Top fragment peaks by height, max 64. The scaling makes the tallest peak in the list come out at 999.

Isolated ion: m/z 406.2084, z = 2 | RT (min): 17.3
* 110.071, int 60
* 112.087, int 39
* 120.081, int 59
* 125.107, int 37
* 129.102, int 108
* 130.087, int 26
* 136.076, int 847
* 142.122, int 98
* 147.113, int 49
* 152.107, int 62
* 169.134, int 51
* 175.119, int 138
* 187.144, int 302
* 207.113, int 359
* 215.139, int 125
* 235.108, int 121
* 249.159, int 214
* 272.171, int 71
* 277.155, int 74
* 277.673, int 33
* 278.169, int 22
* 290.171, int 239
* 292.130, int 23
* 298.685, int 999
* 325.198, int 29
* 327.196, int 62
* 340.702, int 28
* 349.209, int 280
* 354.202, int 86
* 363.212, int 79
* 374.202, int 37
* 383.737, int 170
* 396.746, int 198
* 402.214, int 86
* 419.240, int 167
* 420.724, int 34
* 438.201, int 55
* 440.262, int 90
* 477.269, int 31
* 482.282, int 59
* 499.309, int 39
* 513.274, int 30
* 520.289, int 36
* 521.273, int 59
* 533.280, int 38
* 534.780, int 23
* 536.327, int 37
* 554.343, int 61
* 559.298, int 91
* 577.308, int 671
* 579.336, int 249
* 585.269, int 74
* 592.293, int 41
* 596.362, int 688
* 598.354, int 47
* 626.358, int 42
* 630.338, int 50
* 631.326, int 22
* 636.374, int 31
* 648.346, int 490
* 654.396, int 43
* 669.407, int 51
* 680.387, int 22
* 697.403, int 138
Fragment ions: 112.087 [immonium R-17] | 120.081 [immonium F] | 136.076 [immonium Y] | 175.119 [y1] | 207.113 [a2] | 235.108 [b2] | 292.130 [b3] | 402.214 [y3-17] | 419.240 [y3] | 520.289 [y4] | 559.298 [y5-18] | 577.308 [y5] | 630.338 [y6-18] | 631.326 [y6-17] | 648.346 [y6]
Assignment: YAGTPFR (prob. 0.99)
Mods: none
Monoisotopic mass: 810.4024 Da
Error: -0.2 ppm
Matched intensity: 37%
Cleavages seen: 5 of 6
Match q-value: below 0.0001
Taxon: Akkermansia muciniphila
Observed mass: 810.402 Da
Order taken from the database: P5-F6

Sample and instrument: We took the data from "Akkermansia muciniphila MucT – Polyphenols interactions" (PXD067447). Origin (species): Akkermansia muciniphila ATCC BAA-835. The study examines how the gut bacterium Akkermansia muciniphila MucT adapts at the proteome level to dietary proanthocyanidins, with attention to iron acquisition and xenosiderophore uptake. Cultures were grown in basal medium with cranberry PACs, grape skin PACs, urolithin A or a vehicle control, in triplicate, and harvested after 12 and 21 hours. Sample details: strain: MucT (ATCC BAA-835); material: cells; medium: basal medium; treatment: vehicle control; time: 21 h. Proteolysis: trypsin. Peptides were fragmented with HCD and the spectra were recorded on Orbitrap Exploris 480.